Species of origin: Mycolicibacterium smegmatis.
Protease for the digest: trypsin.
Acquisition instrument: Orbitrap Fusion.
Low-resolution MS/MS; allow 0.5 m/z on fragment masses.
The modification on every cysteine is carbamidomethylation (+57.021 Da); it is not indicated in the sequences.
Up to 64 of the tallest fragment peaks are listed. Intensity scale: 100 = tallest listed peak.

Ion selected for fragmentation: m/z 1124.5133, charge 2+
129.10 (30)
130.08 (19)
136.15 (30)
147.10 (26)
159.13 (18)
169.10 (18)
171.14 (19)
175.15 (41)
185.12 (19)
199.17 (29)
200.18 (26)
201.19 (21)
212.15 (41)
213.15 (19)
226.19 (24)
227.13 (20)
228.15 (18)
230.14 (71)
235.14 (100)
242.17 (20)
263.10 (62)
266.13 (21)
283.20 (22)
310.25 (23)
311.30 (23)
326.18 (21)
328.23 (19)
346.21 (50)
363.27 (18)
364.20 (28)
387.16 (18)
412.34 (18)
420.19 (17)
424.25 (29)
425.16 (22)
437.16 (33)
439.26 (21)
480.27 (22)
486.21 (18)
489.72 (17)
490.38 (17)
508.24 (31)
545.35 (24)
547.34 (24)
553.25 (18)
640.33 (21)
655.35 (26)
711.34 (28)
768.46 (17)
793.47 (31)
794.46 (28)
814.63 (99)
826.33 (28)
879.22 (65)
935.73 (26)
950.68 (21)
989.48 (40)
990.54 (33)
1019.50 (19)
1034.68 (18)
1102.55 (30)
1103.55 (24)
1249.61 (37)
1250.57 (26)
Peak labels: {"a2": 235.14, "y16++": 879.22, "b2": 263.10, "b3-H2O": 346.21, "y8": 989.48, "y10": 1249.61, "imm. Y": 136.15, "y9": 1102.55, "y1-H2O": 129.10, "y3": 424.25, "y6": 711.34, "b3": 364.20, "y7": 826.33, "y10 M+1": 1250.57, "y1": 147.10, "y9 M+1": 1103.55, "y2": 310.25, "y5": 640.33, "y4": 553.25}
Interpretation: DFTQPGGPQAFIYDASENYK [99%]
Calculated mass: 2247.0120 Da | Precursor mass error: +0.0 ppm | Intensity explained: 38% | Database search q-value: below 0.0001 | Protein match: Aconitate hydratase A (acnA, A0QX20) | Species: Mycolicibacterium smegmatis | Neutral mass: 2247.012 Da | Residues the ladder does not order: D1-F2, P5-A10